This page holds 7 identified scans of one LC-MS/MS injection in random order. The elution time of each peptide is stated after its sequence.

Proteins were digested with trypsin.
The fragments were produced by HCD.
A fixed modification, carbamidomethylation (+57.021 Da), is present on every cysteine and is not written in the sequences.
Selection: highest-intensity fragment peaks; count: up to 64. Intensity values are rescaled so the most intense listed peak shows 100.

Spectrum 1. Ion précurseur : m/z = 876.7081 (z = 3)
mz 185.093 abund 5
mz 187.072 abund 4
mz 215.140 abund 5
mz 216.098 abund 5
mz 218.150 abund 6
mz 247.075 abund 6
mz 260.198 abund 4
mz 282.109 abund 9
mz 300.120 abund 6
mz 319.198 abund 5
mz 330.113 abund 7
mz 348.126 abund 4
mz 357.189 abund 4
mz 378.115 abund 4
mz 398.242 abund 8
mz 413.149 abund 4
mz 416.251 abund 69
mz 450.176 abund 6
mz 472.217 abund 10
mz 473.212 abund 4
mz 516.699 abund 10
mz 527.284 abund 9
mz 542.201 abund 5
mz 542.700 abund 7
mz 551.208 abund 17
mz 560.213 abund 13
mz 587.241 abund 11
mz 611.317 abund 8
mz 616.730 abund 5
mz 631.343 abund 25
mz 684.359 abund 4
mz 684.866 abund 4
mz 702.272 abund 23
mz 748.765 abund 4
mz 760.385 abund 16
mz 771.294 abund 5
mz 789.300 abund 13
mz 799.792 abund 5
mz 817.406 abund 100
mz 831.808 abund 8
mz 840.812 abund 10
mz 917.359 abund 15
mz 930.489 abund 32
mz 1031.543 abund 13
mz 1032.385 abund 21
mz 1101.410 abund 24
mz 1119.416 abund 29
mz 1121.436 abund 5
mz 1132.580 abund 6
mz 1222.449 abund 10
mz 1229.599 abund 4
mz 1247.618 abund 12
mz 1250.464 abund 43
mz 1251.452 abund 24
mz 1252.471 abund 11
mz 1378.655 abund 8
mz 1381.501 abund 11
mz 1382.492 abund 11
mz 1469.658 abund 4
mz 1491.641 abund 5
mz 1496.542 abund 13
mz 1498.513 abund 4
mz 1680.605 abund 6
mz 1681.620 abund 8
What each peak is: y2 +AK 218.150; y3 +T 319.198; y4 +P 416.251; y6 +SQ 631.343; y7 +E 760.385; y8 +G 817.406; y9 +I 930.489; y10 +T 1031.543; y11 +T 1132.580; y12 +D 1247.618; y13 +M 1378.655; b3 +RAE 357.189; b4 +D 472.217; b5 +D 587.241; b6 +D 702.272; b7 +S 789.300; b8 +Q 917.359; b9 +D 1032.385; b9++ 516.699; b10 +S 1119.416; b10++ 560.213; b11 +M 1250.464; b12 +M 1381.501; b13 +D 1496.542; b13++ 748.765; y4-H2O 398.242; y5-NH3 527.284; y12-H2O 1229.599; b7-H2O 771.294; b8-H2O++ 450.176; b10-H2O 1101.410; b10-H2O++ 551.208; b11-H2O++ 616.730; b15-H2O 1680.605; b15-NH3 1681.620; b15-H2O++ 840.812; int. GE 187.072; int. TI 215.140; int. SQ 216.098; int. MD 247.075; int. MMD 378.115
Match: RAEDDDSQDSMMDTTIGESQPTAK (very strong, 99%)
Eluted at 33.7 min

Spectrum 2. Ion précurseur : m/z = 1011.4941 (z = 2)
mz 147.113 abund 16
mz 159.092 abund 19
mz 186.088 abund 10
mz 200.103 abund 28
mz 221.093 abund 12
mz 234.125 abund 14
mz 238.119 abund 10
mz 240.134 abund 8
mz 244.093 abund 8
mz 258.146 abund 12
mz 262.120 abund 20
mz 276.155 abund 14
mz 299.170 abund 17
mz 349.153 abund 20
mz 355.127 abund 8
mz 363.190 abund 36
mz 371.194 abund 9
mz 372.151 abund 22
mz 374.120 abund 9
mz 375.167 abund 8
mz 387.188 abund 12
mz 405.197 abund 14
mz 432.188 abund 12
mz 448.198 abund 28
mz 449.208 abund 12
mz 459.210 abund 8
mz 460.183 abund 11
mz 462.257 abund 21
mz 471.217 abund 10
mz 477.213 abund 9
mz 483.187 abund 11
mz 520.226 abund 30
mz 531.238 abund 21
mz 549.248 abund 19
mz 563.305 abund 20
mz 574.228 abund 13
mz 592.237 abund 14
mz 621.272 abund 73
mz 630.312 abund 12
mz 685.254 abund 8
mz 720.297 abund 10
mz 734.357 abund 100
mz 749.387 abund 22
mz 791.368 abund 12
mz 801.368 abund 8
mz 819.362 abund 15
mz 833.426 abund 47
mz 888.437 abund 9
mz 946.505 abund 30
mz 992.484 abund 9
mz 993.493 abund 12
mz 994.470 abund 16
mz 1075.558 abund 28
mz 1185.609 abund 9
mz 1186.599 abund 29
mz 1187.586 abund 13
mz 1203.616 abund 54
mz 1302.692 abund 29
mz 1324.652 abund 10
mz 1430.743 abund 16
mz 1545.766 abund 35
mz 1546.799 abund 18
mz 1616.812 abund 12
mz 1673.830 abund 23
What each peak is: y1 +K 147.113; y2 +E 276.155; y3 +E 405.197; y4 +D 520.226; y5 +T 621.272; y6 +L 734.357; y7 +V 833.426; y8 +L 946.505; y9 +E 1075.558; y10 +Q 1203.616; y11 +V 1302.692; y12 +Q 1430.743; y13 +D 1545.766; y14 +A 1616.812; y15 +G 1673.830; b2 +YG 221.093; b3 +Q 349.153; b5 +GA 477.213; b6 +D 592.237; b7 +Q 720.297; b8 +V 819.362; y2-H2O 258.146; y3-H2O 387.188; y10-H2O 1185.609; y10-NH3 1186.599; b5-NH3 460.183; b6-H2O 574.228; b8-H2O 801.368; a8 791.368; int. GQ 186.088; int. DQ 244.093; int. QEL 371.194; int. QGAD 372.151; int. DEE 374.120; int. LTDE 459.210
Match: YGQGADQVQELVLTDEEK (very strong, 99%)
Eluted at 49.7 min

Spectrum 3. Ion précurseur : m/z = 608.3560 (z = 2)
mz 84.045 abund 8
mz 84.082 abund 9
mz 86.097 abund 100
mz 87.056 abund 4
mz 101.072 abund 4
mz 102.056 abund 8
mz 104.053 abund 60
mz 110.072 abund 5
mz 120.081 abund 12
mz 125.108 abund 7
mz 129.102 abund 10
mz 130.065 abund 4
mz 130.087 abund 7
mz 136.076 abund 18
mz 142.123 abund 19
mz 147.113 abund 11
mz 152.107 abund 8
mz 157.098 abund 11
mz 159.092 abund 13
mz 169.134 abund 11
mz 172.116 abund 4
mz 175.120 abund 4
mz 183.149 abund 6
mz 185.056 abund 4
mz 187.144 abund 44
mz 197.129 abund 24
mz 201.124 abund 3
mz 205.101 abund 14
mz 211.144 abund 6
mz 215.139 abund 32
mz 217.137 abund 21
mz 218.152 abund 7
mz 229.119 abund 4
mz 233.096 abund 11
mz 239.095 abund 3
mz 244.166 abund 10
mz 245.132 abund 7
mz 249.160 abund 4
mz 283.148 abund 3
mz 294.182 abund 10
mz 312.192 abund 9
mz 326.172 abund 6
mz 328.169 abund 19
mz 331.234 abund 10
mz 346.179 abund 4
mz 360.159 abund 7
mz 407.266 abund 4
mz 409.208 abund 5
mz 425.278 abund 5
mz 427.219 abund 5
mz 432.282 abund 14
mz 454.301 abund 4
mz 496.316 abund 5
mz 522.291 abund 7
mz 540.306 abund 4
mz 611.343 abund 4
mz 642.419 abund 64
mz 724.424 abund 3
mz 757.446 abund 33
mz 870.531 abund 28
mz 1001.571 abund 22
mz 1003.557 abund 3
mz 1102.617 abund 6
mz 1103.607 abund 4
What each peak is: y1 +K 147.113; y2 +A 218.152; y3 +L 331.234; y4 +T 432.282; y6 +PL 642.419; y7 +D 757.446; y8 +L 870.531; y9 +M 1001.571; y10 +T 1102.617; b2 +LT 215.139; b3 +M 346.179; y1-H2O 129.102; y1-NH3 130.087; y2-NH3 201.124; b2-H2O 197.129; b3-H2O 328.169; a2 187.144; int. PL-CO 183.149; int. TM-CO 205.101; int. PL 211.144; int. ML-CO 217.137; int. LD 229.119; int. TM 233.096; int. ML 245.132; int. PLT-H2O 294.182; int. PLT 312.192; int. LDP 326.172; int. MLD 360.159; int. PLTL 425.278; int. DPLT 427.219; int. PLTLA 496.316; Imm-K-NH3 84.082; Imm-L/I 86.097; Imm-M 104.053
Match: LTMLDPLTLAK (very strong, 99%)
Eluted at 64.0 min

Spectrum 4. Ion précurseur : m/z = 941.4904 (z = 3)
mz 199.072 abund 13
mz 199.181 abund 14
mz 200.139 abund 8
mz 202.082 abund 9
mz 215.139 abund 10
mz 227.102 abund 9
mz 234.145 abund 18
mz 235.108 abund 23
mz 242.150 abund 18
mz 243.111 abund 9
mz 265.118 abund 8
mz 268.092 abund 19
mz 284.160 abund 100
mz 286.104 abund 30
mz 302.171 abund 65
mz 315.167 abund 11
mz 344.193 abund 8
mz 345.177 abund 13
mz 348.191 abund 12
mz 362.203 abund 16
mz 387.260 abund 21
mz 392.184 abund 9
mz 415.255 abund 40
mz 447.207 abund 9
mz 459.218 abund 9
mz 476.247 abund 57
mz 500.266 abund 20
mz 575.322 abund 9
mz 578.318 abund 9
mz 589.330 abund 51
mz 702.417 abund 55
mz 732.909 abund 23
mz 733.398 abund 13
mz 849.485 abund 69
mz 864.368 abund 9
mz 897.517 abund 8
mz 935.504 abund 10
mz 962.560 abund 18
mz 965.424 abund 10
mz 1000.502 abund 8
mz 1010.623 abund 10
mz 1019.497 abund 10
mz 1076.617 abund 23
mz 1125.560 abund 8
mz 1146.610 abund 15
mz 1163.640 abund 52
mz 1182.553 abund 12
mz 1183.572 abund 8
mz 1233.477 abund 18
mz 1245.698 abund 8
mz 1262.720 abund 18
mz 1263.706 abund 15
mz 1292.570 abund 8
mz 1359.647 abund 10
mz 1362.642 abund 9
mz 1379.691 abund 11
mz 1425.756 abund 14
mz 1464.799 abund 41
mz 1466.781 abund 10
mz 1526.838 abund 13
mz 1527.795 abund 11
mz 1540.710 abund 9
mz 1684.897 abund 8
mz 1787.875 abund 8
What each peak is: y2 +SK 234.145; y3 +Q 362.203; y4 +N 476.247; y5 +L 589.330; y6 +L 702.417; y7 +F 849.485; y8 +L 962.560; y9 +N 1076.617; y10 +S 1163.640; y11 +V 1262.720; y12 +Y 1425.756; y13 +T 1526.838; y15 +SA 1684.897; b3 +STL 302.171; b4 +I 415.255; b5 +Y 578.318; y3-H2O 344.193; y3-NH3 345.177; y4-NH3 459.218; y10-NH3 1146.610; y11-NH3 1245.698; b3-H2O 284.160; b10-H2O 1019.497; a4 387.260; int. SN 202.082; int. TL 215.139; int. NQ 243.111; int. TY 265.118; int. SNL 315.167; int. IYD 392.184
Match: STLIYDGSSLTSATYVSNLFLLNQSK (very strong, 99%)
Eluted at 82.6 min

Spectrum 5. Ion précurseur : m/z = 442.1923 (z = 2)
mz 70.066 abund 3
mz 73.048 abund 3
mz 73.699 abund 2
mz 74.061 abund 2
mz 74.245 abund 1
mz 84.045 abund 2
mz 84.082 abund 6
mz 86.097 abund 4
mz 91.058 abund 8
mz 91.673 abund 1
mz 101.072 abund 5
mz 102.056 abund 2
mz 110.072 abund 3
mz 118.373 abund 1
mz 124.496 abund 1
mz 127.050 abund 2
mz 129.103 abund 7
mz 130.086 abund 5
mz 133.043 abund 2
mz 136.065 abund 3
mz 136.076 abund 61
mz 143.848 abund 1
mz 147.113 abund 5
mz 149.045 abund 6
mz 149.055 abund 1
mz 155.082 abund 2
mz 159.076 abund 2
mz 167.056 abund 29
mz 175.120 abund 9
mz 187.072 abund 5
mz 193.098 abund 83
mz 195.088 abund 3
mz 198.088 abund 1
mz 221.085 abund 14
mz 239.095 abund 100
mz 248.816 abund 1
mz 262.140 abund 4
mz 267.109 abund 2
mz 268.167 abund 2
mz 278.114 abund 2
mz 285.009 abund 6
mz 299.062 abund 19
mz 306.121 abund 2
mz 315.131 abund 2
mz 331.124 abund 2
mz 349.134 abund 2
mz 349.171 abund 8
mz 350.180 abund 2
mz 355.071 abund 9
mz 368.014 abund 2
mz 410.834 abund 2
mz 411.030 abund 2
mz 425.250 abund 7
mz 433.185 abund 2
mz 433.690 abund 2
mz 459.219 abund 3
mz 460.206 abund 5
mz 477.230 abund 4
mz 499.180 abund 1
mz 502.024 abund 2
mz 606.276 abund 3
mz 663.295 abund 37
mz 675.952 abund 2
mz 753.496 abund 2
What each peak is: y1 +K 147.113; y2 +D 262.140; y3 +S 349.171; y4 +Q 477.230; y5 +E 606.276; y6 +G 663.295; b3 +GYG 278.114; y1-H2O 129.103; y1-NH3 130.086; y4-H2O 459.219; y4-NH3 460.206; a2 193.098; precursor-H2O++ 433.185; int. GE-CO 159.076; int. GE 187.072; int. GEQ 315.131; int. QSD 331.124; Imm-E-H2O 84.045; Imm-K-NH3 84.082; Imm-Q 101.072; Imm-E 102.056; Imm-Y 136.076
Match: GYGEQSDK (very strong, 99%)
Eluted at 7.1 min

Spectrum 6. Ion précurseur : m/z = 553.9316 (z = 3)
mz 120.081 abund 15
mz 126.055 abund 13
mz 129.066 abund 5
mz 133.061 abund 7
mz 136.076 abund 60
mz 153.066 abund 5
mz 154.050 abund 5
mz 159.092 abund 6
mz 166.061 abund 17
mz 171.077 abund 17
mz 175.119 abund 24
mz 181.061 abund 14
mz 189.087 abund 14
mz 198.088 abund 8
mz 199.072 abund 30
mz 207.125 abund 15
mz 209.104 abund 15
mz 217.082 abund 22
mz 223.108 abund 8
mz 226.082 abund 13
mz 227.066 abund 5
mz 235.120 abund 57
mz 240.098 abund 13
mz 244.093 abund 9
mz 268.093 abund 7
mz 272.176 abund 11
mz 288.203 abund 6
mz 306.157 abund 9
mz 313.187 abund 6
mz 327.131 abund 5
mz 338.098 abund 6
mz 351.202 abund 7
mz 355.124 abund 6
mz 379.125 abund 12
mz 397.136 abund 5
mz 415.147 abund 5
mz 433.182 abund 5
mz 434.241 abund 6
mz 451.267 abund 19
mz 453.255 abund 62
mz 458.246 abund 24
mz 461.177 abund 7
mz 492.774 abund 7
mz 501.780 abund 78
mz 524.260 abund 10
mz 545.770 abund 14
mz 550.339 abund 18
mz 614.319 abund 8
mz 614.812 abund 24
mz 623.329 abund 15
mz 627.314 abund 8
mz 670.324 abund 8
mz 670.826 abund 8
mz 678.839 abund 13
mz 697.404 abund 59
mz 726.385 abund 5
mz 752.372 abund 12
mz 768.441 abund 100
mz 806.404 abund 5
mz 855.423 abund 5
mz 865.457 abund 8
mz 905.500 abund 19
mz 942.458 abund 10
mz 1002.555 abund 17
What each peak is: y1 +R 175.119; y2 +I 288.203; y3 +Y 451.267; y4 +V 550.339; y5 +F 697.404; y6 +A 768.441; y7 +H 905.500; y7++ 453.255; y8 +P 1002.555; y8++ 501.780; y10++ +QD 623.329; b2 +(-17.03)-QS 199.072; b4 +SE 415.147; y3-NH3 434.241; y10-H2O++ 614.319; y10-NH3++ 614.812; y11-H2O++ 678.839; b2-H2O 181.061; b3-H2O 268.093; b4-H2O 397.136; a2 171.077; int. SE-CO 189.087; int. PH-CO 207.125; int. HA 209.104; int. SE 217.082; int. PH 235.120; int. QD 244.093; int. PHA 306.157; Imm-F 120.081; Imm-Y 136.076
Match: (-17.03)-QSSEQDPHAFVYIR (very strong, 99%)
Eluted at 43.8 min

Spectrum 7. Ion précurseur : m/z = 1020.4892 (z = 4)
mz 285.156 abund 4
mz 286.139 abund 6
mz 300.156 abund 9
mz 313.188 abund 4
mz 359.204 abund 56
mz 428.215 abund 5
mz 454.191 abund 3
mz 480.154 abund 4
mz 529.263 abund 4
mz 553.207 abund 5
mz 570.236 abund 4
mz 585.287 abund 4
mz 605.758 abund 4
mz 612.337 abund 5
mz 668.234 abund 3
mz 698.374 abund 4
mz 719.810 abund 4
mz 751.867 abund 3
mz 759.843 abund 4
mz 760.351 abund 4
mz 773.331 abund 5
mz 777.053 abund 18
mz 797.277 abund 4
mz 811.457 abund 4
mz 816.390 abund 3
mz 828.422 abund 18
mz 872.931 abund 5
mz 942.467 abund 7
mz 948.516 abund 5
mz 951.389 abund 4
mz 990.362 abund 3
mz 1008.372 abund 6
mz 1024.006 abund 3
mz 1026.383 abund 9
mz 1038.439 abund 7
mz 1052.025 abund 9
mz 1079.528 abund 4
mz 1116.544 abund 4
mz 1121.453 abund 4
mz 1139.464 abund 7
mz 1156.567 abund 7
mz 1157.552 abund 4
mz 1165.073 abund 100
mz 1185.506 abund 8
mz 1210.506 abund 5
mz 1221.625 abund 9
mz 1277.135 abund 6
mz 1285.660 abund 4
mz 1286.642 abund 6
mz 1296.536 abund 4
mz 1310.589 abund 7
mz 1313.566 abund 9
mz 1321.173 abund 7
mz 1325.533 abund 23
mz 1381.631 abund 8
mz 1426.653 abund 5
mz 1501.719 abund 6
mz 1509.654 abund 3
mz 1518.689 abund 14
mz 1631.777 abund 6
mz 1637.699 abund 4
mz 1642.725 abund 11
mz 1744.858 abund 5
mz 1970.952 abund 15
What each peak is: y3 +PSR 359.204; y8 828.422; y9 +N 942.467; y10 +H 1079.528; y12 +CA 1310.589; y13 +A 1381.631; y14 +H 1518.689; y14++ 759.843; y15 +L 1631.777; y15++ 816.390; y16 +L 1744.858; y16++ 872.931; y20++ 1052.025; y21++ +E 1116.544; y22++ +P 1165.073; y22+++ 777.053; y23++ +I 1221.625; y24++ +Q 1285.660; y25++ +A 1321.173; b5 553.207; b6 +D 668.234; b7 +E 797.277; b10 +TGA 1026.383; b11 +L 1139.464; b12 +A 1210.506; b13 +D 1325.533; b15 +IA 1509.654; b16 +Q 1637.699; y22-NH3++ 1156.567; y24-NH3++ 1277.135; b10-H2O 1008.372; b11-H2O 1121.453; int. LAD 300.156; int. IAQ 313.188; int. DIAQ 428.215; int. CGFD 480.154; int. PEGSTI 585.287; y14++ isotope 760.351
Match: STCGFDETGALADIAQIPEGSTILLHACAHNPTGVDPSR (very strong, 99%)
Eluted at 74.7 min